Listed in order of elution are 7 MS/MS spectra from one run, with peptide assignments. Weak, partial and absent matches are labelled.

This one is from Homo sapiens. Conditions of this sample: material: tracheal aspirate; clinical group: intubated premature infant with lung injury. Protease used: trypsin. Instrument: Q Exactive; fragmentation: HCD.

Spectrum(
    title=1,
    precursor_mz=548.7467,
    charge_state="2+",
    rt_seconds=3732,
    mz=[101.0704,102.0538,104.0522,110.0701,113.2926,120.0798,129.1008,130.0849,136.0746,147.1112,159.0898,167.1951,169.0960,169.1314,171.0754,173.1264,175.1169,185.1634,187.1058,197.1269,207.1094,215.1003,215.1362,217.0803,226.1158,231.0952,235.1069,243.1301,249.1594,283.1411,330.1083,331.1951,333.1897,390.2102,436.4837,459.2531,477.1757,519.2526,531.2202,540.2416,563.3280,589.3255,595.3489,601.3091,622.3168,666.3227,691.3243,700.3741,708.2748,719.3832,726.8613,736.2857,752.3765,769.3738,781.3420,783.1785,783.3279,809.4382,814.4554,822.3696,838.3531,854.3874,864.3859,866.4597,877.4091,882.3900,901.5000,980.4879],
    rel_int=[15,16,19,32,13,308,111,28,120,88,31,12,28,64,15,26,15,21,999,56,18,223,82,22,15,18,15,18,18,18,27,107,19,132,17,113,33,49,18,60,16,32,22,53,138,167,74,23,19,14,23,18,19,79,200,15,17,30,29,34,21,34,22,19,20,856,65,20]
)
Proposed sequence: DVTDFEGWK
Conf.: 99%
Chemical formula: C50H69N11O17
Fragment assignments:
- imm(E), 102.0538
- imm(F), 120.0798
- y1-H2O, 129.1008
- y1-NH3, 130.0849
- y1, 147.1112
- imm(W), 159.0898
- a2, 187.1058
- b2, 215.1003
- internal TD, 217.0803
- y2, 333.1897
- y3, 390.2102
- y4, 519.2526
- y5, 666.3227
- y6, 781.3420
- y7-H2O, 864.3859
- y7, 882.3900

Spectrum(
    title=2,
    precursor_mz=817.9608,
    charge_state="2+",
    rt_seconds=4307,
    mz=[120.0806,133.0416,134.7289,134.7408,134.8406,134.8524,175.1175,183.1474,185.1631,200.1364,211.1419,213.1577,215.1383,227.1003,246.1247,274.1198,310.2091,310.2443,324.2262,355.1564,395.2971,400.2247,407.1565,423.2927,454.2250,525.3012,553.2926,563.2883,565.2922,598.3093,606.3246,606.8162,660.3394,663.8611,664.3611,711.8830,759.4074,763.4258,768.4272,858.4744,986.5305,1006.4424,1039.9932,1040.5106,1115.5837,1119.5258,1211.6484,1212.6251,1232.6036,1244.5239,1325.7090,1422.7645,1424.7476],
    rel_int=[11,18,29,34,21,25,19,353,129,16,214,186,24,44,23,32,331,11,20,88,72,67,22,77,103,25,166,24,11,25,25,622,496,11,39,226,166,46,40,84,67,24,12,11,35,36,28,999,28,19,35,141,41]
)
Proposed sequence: VLPIPQ[Deamidated]QVVPYPQR
Conf.: 98%
Chemical formula: C77H123N19O20
Fragment assignments:
- y1, 175.1175
- internal LP-CO, 183.1474
- a2, 185.1631
- internal LP, 211.1419
- b2, 213.1577
- internal PQ[Deamidated], 227.1003
- b3, 310.2091
- internal LPI, 324.2262
- internal PQ[Deamidated]Q, 355.1564
- a4, 395.2971
- y3, 400.2247
- b4, 423.2927
- internal PQ[Deamidated]QV, 454.2250
- internal PQ[Deamidated]QVV, 553.2926
- y4, 563.2883
- internal PIPQ[Deamidated]Q, 565.2922
- y10-NH3++, 598.3093
- y10++, 606.8162
- y5, 660.3394
- internal PIPQ[Deamidated]QV, 664.3611
- y12++, 711.8830
- y6, 759.4074
- y13++, 768.4272
- y7, 858.4744
- y8, 986.5305
- y9, 1115.5837
- y10, 1212.6251
- y11, 1325.7090
- y12, 1422.7645

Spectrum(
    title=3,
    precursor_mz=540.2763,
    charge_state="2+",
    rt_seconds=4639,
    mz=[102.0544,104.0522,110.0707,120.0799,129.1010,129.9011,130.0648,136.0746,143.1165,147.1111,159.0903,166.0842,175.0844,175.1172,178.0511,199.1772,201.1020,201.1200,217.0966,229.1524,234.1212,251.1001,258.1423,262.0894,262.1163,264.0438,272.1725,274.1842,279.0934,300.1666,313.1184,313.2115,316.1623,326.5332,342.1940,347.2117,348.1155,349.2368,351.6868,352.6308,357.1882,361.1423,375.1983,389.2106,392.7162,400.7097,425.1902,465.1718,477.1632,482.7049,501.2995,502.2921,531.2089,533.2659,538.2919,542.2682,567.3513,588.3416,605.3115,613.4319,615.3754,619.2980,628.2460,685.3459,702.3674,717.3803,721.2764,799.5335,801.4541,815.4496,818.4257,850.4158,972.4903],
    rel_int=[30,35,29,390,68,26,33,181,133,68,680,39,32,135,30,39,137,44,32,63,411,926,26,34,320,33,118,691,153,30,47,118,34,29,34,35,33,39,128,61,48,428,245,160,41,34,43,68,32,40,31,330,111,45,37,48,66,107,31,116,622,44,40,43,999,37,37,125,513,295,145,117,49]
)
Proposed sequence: DYWLIDVR
Conf.: 99%
Chemical formula: C51H74N12O14
Fragment assignments:
- imm(Y), 136.0746
- imm(W), 159.0903
- y1, 175.1172
- a2, 251.1001
- internal WL-CO, 272.1725
- y2, 274.1842
- b2, 279.0934
- internal WL, 300.1666
- y3, 389.2106
- y6-NH3++, 392.7162
- b3, 465.1718
- y4, 502.2921
- y5, 615.3754
- y6, 801.4541

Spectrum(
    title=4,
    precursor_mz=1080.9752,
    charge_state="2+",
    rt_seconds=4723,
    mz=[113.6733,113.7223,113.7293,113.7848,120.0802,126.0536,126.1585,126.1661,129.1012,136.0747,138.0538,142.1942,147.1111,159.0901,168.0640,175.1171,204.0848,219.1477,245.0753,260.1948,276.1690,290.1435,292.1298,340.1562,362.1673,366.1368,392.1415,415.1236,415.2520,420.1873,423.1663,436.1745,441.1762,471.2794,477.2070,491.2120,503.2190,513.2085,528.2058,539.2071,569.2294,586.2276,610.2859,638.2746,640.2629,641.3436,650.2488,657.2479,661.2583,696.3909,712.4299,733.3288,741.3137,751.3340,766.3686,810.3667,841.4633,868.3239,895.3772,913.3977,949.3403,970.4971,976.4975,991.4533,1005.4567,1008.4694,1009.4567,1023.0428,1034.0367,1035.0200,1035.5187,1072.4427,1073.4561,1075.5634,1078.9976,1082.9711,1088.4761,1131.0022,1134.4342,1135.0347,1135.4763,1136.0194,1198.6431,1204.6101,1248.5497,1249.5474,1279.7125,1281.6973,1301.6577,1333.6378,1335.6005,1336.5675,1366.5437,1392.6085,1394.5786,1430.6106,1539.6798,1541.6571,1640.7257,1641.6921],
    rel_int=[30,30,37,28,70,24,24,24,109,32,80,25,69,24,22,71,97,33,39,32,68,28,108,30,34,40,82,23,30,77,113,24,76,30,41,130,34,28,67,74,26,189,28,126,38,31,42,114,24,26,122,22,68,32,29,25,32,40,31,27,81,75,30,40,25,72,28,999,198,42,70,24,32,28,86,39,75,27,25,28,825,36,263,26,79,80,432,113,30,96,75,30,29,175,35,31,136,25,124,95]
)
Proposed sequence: SVNGYTFGSLPGLSMC[Carbamidomethyl]AEDR
Conf.: 99%
Chemical formula: C91H141N25O32S2
Fragment assignments:
- imm(F), 120.0802
- imm(Y), 136.0747
- y1, 175.1171
- y2, 290.1435
- b4-H2O, 340.1562
- b5-H2O, 503.2190
- y5, 650.2488
- b7-H2O, 751.3340
- y7, 868.3239
- b9-H2O, 895.3772
- b9, 913.3977
- b10-H2O, 1008.4694
- b10-NH3, 1009.4567
- y10, 1135.4763
- y11, 1248.5497
- y11 M+1, 1249.5474
- y12, 1335.6005
- y13, 1392.6085
- y14, 1539.6798
- y15, 1640.7257

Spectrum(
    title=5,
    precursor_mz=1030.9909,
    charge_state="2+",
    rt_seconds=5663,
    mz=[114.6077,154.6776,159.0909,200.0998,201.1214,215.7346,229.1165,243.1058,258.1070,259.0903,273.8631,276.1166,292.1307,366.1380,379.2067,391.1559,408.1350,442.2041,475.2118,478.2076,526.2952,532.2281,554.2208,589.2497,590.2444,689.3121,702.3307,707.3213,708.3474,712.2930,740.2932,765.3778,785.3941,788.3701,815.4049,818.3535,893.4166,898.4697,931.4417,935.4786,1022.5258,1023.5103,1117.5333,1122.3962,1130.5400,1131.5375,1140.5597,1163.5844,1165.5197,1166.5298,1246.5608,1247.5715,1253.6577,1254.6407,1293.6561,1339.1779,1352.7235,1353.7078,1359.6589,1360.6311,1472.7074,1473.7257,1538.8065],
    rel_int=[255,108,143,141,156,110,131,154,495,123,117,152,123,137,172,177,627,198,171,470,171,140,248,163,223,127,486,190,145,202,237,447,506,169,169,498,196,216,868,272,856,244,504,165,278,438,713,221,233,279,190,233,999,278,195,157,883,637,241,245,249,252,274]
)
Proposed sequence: SMGGKEDLIWELLNQAQE
Conf.: 90%
Chemical formula: C89H141N23O31S
Fragment assignments:
- imm(W), 159.0909
- y2-H2O, 258.1070
- y2-NH3, 259.0903
- y2, 276.1166
- internal NQAQ, 442.2041
- y4, 475.2118
- y5, 589.2497
- b6, 590.2444
- y6, 702.3307
- b14-NH3++, 785.3941
- y7, 815.4049
- b8, 818.3535
- b9, 931.4417
- b10, 1117.5333
- y9, 1130.5400
- b11, 1246.5608
- b11 M+1, 1247.5715
- b12, 1359.6589
- b13, 1472.7074

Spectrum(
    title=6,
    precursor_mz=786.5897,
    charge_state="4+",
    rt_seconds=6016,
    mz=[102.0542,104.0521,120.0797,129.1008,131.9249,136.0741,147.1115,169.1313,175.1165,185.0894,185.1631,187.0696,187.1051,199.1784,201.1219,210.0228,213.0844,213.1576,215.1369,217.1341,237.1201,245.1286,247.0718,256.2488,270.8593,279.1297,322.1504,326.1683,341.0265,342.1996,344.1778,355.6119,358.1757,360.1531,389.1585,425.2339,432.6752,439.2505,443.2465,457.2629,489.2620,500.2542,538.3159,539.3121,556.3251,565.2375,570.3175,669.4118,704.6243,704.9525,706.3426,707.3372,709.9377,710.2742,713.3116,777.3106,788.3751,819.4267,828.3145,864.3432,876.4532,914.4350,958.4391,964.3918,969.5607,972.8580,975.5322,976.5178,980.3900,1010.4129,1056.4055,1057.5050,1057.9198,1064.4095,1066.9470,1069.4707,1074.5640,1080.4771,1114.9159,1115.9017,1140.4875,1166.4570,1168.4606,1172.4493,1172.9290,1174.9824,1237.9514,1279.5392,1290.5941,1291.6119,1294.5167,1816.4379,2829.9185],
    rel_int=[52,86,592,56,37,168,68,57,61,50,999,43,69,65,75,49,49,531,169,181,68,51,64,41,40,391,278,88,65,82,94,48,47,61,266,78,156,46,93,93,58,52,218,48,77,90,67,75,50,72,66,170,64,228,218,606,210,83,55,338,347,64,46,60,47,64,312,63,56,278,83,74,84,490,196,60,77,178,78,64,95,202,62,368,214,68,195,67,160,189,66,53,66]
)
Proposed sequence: VIETLLMDTPSSYEAAMELFSPDQDM[Oxidation]R with a calcium ion in place of two protons (+37.947 Da); the site is not settled
Conf.: 40%
Fragment assignments:
- imm(E), 102.0542
- imm(M), 104.0521
- imm(F), 120.0797
- imm(Y), 136.0741
- y1, 175.1165
- internal PS, 185.0894
- a2, 185.1631
- internal PD, 213.0844
- b2, 213.1576
- internal TL, 215.1369
- internal LM-CO, 217.1341
- internal LM, 245.1286
- internal MD, 247.0718
- y2, 322.1504
- internal IET-H2O, 326.1683
- b3, 342.1996
- internal IET, 344.1778
- internal LMD, 360.1531
- y6++, 389.1585
- b4-H2O, 425.2339
- y7++, 432.6752
- b4, 443.2465
- internal IETL, 457.2629
- b5-H2O, 538.3159
- b5, 556.3251
- y4, 565.2375
- b6, 669.4118
- y6-CH4SO, 713.3116
- y6, 777.3106
- y7, 864.3432
- y18++, 1064.4095
- y20++, 1172.4493
- y21++, 1237.9514
- y22++, 1294.5167

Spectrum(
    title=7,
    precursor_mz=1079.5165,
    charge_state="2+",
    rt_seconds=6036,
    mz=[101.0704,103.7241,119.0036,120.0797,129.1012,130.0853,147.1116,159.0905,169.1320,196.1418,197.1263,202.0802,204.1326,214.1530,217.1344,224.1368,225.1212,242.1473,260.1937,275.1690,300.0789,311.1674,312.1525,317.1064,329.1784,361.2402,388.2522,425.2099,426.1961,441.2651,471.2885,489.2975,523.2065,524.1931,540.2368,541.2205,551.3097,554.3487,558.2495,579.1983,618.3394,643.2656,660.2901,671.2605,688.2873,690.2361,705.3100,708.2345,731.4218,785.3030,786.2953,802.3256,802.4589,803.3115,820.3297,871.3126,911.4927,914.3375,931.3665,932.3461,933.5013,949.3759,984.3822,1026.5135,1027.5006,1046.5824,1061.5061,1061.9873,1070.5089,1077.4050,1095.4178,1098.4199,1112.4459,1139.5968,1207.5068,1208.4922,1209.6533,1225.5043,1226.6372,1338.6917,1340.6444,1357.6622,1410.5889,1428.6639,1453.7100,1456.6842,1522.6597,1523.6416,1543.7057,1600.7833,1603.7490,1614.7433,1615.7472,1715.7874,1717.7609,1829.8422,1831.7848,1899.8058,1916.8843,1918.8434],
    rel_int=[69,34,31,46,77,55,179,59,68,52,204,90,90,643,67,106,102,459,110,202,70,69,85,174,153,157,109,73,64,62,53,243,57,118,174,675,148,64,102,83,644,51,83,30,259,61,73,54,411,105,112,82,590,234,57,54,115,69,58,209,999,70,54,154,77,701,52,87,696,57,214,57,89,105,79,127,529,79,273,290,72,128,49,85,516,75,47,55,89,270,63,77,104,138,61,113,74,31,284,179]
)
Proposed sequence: QLSNDFDEYIMAIEQTIK
Conf.: 99%
Chemical formula: C95H148N22O33S
Fragment assignments:
- a1, 101.0704
- imm(F), 120.0797
- y1-H2O, 129.1012
- y1-NH3, 130.0853
- y1, 147.1116
- internal SN, 202.0802
- a2, 214.1530
- b2-H2O, 224.1368
- b2-NH3, 225.1212
- b2, 242.1473
- y2, 260.1937
- b3-H2O, 311.1674
- b3-NH3, 312.1525
- internal SND, 317.1064
- b3, 329.1784
- y3, 361.2402
- b4-H2O, 425.2099
- b4-NH3, 426.1961
- y4-H2O, 471.2885
- y4, 489.2975
- b5-H2O, 540.2368
- b5-NH3, 541.2205
- b5, 558.2495
- y5, 618.3394
- b6-NH3, 688.2873
- b6, 705.3100
- y6, 731.4218
- b7-H2O, 802.3256
- y7, 802.4589
- b7-NH3, 803.3115
- b7, 820.3297
- b8-H2O, 931.3665
- b8-NH3, 932.3461
- y8, 933.5013
- b8, 949.3759
- y9, 1046.5824
- parent-H2O++, 1070.5089
- b9-NH3, 1095.4178
- b9, 1112.4459
- b10-H2O, 1207.5068
- b10-NH3, 1208.4922
- y10, 1209.6533
- y11, 1338.6917
- b12-NH3, 1410.5889
- y12, 1453.7100
- b13-H2O, 1522.6597
- b13-NH3, 1523.6416
- y13, 1600.7833
- y14, 1715.7874
- y15, 1829.8422
- y16, 1916.8843